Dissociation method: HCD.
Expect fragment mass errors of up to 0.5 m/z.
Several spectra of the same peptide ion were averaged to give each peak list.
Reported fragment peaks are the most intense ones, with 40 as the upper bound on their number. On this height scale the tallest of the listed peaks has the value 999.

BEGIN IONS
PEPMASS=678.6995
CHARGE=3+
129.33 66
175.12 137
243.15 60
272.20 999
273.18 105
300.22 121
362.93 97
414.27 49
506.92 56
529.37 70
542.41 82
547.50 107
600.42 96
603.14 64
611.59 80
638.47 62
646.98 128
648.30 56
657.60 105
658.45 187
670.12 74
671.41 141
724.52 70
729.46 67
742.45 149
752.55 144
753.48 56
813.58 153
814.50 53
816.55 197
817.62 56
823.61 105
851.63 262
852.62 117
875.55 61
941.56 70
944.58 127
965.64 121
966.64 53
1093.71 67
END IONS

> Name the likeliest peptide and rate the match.
SGIRQPLVNQQAAAAAADPR - 99%

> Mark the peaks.
272.20 [y2], 851.63 [b8], 813.58 [y9], 742.45 [y8], 752.55 [b7], 671.41 [y7], 175.12 [y1], 646.98 [b12++], 965.64 [b9], 852.62 [b8 M+1], 547.50 [b10++], 823.61 [a8], 600.42 [y6], 542.41 [b5], 941.56 [y10], 529.37 [y5], 1093.71 [b10], 966.64 [b9 M+1], 814.50 [y9 M+1], 414.27 [b4]

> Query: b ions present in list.
b4, b5, b7, b8, b9, b10 and b12.

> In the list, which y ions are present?
y1, y2, y5, y6, y7, y8, y9 and y10.

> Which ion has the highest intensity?
At m/z 272.20: y2, corresponding to the last 2 residues (PR), charge 1+.